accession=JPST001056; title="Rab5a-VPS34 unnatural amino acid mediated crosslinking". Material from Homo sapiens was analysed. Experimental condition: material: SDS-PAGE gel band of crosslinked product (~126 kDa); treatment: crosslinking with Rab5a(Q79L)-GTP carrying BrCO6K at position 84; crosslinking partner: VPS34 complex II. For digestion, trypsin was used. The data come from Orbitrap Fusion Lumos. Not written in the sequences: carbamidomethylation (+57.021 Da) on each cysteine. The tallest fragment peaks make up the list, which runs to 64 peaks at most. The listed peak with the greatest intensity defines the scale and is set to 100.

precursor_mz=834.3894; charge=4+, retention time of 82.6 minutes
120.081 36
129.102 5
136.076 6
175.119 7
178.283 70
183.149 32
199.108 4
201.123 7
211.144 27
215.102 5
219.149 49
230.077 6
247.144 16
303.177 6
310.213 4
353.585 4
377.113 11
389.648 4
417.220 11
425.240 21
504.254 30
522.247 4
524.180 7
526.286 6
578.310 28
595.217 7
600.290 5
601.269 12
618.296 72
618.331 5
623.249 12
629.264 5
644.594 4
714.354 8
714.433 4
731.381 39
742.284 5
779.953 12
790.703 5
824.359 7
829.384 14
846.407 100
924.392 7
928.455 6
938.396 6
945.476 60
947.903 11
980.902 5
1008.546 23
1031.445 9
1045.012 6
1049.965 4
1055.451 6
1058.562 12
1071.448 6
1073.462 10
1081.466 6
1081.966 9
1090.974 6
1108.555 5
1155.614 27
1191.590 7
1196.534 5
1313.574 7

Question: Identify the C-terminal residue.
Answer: R (arginine).

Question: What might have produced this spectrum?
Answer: FVDGGM[Oxidation]FATELEYM[Oxidation]RDPSTPLVDLNSNQR - very strong, 99%

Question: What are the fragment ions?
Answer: {"846.407": "y7", "618.296": "y5", "945.476": "y8", "219.149": "a2", "731.381": "y6", "120.081": "imm(F)", "183.149": "internal PL-CO", "504.254": "y4", "578.310": "y10²⁺", "211.144": "internal PL", "1155.614": "y10", "425.240": "internal PLVD", "247.144": "b2", "829.384": "y7-NH3", "1058.562": "y9", "601.269": "y5-NH3", "623.249": "b6", "947.903": "b16²⁺", "377.113": "internal DGGM[Oxidation]", "417.220": "y3", "1081.966": "b19-NH3²⁺", "714.354": "y6-NH3", "1313.574": "b12", "175.119": "y1", "924.392": "b9-H2O", "928.455": "y8-NH3", "136.076": "imm(Y)", "1071.448": "b10", "1081.466": "b19-H2O²⁺", "230.077": "internal DGG", "303.177": "y2", "600.290": "y5-H2O", "215.102": "internal VD", "310.213": "internal PLV", "199.108": "internal TP"}

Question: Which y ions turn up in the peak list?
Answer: y1, y2, y3, y4, y5, y6, y7, y8, y9 and y10.

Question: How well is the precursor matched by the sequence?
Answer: Against the calculated m/z of 834.3893, the error is +0.1 ppm.

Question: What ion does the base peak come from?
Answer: What appears at m/z 846.407 is y7, namely the last 7 residues (DLNSNQR), charge 1+.